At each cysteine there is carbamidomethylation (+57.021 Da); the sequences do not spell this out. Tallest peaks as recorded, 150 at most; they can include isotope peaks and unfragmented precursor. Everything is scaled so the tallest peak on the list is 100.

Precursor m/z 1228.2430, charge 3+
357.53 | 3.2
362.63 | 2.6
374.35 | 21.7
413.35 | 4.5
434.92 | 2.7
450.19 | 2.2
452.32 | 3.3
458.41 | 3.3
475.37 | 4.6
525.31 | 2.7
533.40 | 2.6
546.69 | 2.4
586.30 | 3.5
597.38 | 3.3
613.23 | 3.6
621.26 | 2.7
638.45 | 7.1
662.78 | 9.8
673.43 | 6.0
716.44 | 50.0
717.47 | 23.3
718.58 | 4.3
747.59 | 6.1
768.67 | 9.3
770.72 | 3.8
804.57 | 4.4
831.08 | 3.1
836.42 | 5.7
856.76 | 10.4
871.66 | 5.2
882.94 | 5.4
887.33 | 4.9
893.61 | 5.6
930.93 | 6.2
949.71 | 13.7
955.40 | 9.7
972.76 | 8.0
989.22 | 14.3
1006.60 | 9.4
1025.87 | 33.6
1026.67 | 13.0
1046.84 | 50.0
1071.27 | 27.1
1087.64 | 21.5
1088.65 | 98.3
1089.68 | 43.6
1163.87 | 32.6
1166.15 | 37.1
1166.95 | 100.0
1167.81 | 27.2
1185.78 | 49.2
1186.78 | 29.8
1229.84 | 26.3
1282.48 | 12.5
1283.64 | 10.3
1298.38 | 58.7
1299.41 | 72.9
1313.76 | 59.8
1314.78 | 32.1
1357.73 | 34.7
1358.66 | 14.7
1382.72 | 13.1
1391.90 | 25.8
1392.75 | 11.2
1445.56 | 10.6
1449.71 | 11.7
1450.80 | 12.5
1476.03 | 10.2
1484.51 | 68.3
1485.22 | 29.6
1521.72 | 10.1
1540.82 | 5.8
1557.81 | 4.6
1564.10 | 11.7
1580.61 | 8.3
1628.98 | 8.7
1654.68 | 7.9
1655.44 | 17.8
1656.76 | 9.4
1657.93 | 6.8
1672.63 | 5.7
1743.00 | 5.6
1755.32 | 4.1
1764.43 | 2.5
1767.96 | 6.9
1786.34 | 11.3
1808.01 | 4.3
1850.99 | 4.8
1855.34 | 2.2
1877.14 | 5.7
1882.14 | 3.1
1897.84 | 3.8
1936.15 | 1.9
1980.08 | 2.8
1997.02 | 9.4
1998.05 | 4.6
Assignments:
374.35 → y4+
716.44 → y8+
1088.65 → y12+
1357.73 → y15+
893.61 → y19++
1185.78 → y25++
1299.41 → y27++
1313.76 → b12+
871.66 → b17++
949.71 → b18++
1163.87 → b22++
1298.38 → b25++
1484.51 → b29++
1540.82 → b30++
1655.44 → b33++
586.30 → y7-NH3+
1767.96 → y19-H2O+
413.35 → b4-H2O+
1046.84 → y32+++ or b31+++
717.47 → y8+ iso1
1089.68 → y12+ iso1
1314.78 → b12+ iso1
1358.66 → y15+ iso1
Assignment: ADLMDRLQAALDNEAGGRPAMEPGN[+0.9840]GSLDLGGDAAGR
Est. probability: 0.90
PTMs: deamidation on N25
Molecular formula: C149H244N48O57S2
Theoretical neutral mass: 3681.7111 Da
Precursor mass error: -1.1 ppm
Matched intensity: 50%
Observed mass: 3681.707 Da

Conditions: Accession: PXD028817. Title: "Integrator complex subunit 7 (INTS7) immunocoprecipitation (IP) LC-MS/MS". Taxon: Mus musculus. Experimental condition: strain: C57BL/6; material: bone marrow mesenchymal stem cells; treatment: anti-INTS7 immunoprecipitation; medium: mouse BM-MSC complete medium; extract: anti-INTS7 immunoprecipitate, in-gel digest. The peptides result from digestion with trypsin. Instrument of acquisition: LTQ Orbitrap Velos. The fragment scans are low resolution (about ±0.5 m/z).